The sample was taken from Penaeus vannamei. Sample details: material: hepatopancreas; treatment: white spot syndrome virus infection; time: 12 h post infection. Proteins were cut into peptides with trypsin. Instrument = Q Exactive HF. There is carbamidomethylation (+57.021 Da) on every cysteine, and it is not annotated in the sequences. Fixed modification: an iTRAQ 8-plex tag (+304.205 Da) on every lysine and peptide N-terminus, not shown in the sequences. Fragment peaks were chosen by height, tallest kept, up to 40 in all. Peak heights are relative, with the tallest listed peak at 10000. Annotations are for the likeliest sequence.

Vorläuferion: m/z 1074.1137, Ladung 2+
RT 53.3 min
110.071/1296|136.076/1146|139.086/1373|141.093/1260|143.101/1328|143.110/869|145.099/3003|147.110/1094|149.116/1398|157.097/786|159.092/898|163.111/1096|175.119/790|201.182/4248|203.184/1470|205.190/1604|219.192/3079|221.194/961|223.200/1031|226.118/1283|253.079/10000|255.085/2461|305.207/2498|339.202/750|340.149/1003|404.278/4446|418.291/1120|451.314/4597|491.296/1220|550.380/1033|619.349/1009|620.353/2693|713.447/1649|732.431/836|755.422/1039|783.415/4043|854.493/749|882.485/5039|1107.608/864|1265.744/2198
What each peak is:
m/z 451.314: y1
m/z 550.380: y2
m/z 713.447: y3
m/z 1265.744: y8
m/z 404.278: b1
m/z 620.353: b3
m/z 783.415: b4
m/z 882.485: b5
m/z 1107.608: b7
m/z 755.422: y10-H2O++
m/z 854.493: a5
m/z 339.202: int. PQI
m/z 136.076: imm(Y)
Peptide: VSEYVPQIVDYVK
Match confidence: very strong
Elemental formula: C86[13C]14H159N21[15N]2O28; Monoisotopic mass: 2146.2135 Da; Share of listed intensity explained: 38%; Protein: Cysteine--tRNA ligase, cytoplasmic (C7M84_014394, A0A3R7QHD6); Residues: 230-242; Taxon: Penaeus vannamei; Measured neutral mass: 2146.213 Da; Order not shown by the fragments: S2-E3, P6-Q7, I8-D10